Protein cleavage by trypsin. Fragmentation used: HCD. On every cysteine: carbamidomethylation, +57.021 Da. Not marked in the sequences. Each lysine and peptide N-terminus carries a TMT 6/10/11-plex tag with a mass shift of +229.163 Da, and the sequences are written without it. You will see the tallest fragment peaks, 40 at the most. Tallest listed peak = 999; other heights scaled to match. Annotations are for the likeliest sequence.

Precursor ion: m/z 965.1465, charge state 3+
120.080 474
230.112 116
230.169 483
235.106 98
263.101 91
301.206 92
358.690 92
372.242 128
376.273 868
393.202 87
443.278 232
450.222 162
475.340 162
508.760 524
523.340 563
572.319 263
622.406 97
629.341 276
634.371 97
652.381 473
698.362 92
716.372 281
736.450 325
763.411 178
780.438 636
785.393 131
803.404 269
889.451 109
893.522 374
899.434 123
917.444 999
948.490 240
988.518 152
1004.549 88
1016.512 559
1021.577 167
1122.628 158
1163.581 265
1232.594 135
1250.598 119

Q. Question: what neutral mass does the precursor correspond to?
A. Subtract 1.00728 from the m/z and multiply the result by 3: 2892.418 Da.

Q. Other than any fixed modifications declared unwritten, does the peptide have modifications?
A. No, there is none to report.

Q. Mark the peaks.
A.
376.273,y1
523.340,y2
652.381,y3
780.438,y4
893.522,y5
1021.577,y6
1122.628,y7
301.206,b1
372.242,b2
443.278,b3
572.319,b4
629.341,b5
716.372,b6
803.404,b7
917.444,b8
1016.512,b9
1163.581,b10
634.371,y3-H2O
763.411,y4-NH3
1004.549,y6-NH3
698.362,b6-H2O
785.393,b7-H2O
899.434,b8-H2O
1232.594,b11-H2O
889.451,a8
988.518,a9
230.112,int QT
235.106,int FS
263.101,int FD
120.080,imm F
230.169,whole tag

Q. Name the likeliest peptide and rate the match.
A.
1. AAAEGSSNVFSMFDQTQIQEFK [secure]

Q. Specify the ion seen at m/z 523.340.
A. m/z: 523.340 | Ion: y2 | Description: the last 2 residues (FK), charge 1+